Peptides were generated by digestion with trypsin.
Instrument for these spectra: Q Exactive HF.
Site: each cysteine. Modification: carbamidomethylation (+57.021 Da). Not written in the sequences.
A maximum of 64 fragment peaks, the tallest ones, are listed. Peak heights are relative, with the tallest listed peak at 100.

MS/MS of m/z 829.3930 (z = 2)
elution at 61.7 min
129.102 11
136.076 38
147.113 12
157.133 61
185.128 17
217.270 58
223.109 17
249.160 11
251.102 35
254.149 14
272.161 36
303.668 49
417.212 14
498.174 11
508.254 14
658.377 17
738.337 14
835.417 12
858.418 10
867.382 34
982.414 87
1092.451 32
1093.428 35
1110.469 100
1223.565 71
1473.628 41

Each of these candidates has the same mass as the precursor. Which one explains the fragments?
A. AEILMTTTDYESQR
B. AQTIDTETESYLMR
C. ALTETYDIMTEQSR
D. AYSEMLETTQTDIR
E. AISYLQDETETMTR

Result: E, AISYLQDETETMTR.

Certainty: almost certain, 99%
Peak labels: 136.08 Y immonium | 157.13 a2 | 185.13 b2 | 223.11 internal-SY-CO | 251.10 internal-SY | 254.15 b3-H2O | 272.16 b3 | 417.21 b4-H2O | 508.25 y4 | 738.34 y6 | 867.38 y7 | 982.41 y8 | 1092.45 y9-H2O | 1093.43 y9-NH3 | 1110.47 y9 | 1223.57 y10 | 1473.63 y12